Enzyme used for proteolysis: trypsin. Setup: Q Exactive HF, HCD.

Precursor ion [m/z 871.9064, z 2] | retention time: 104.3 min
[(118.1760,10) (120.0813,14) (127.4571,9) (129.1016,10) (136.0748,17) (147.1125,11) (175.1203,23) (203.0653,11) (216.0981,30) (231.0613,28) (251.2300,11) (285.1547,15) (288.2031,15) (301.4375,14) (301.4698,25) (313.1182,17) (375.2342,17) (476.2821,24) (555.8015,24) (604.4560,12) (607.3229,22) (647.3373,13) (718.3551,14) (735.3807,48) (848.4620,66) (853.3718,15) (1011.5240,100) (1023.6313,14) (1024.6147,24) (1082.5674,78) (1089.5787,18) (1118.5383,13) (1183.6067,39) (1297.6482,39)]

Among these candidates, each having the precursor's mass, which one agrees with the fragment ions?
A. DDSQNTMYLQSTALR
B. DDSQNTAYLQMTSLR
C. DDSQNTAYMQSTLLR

Answer: B
Matched b and y ions by option: 6 for A, 12 for B and 8 for C.

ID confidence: 0.99
Labelled peaks: y1 = 175.12, y2 = 288.20, y3 = 375.23, y4 = 476.28, y5 = 607.32, y6 = 735.38, y7 = 848.46, y8 = 1011.52, y9 = 1082.57, y10 = 1183.61, y11 = 1297.65, b2 = 231.06, y6-17 = 718.36, a2 = 203.07, internal SQ = 216.10, imm Y = 136.07